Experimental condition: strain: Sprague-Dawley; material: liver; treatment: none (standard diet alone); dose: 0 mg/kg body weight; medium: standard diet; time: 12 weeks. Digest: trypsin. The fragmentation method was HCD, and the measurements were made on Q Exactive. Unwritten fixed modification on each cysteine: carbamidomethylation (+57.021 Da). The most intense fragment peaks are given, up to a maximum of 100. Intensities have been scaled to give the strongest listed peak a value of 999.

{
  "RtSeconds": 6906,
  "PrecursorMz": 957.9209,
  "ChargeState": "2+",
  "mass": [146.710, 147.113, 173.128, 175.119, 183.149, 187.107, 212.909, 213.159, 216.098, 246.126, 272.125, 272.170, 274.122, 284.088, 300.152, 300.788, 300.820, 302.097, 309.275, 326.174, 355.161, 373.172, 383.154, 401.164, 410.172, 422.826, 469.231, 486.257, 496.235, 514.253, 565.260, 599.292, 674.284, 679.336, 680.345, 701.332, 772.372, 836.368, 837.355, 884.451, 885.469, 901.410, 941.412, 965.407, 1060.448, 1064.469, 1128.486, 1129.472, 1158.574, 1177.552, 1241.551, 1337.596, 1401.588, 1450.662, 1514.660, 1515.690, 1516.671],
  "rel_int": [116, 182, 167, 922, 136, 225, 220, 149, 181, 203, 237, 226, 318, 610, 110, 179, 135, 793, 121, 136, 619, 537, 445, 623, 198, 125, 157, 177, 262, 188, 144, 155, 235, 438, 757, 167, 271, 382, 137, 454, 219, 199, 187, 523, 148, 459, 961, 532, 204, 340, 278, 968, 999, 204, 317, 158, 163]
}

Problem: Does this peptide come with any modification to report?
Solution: Yes, it has oxidation on M12.

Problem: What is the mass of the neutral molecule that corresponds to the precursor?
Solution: Computed: 1913.827 Da. Method: (m/z − 1.00728) × 2.

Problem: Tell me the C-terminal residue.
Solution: Arginine (R)

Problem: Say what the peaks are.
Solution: 175.12 y(1), 836.37 y(6), 965.41 y(7), 1128.49 y(8), 1241.55 y(9), 1401.59 y(10), 1514.66 y(11), 302.10 b(3), 401.16 b(4), 514.25 b(5), 674.28 b(6), 701.33 y(5)-CH4SO, 772.37 y(6)-CH4SO, 901.41 y(7)-CH4SO, 1064.47 y(8)-CH4SO, 1177.55 y(9)-CH4SO, 1337.60 y(10)-CH4SO, 284.09 b(3)-H2O, 383.15 b(4)-H2O, 496.24 b(5)-H2O, 373.17 a(4), 486.26 a(5), 213.16 internal-VI, 246.13 internal-IC-CO, 272.13 internal-GDV, 274.12 internal-IC

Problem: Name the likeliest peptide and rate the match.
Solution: EGDVICIYEAEM(ox)QWR
Confidence: 99%
Other candidates: n/a

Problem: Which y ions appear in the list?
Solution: y1, y6, y7, y8, y9, y10 and y11.

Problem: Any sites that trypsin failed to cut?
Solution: No site was missed.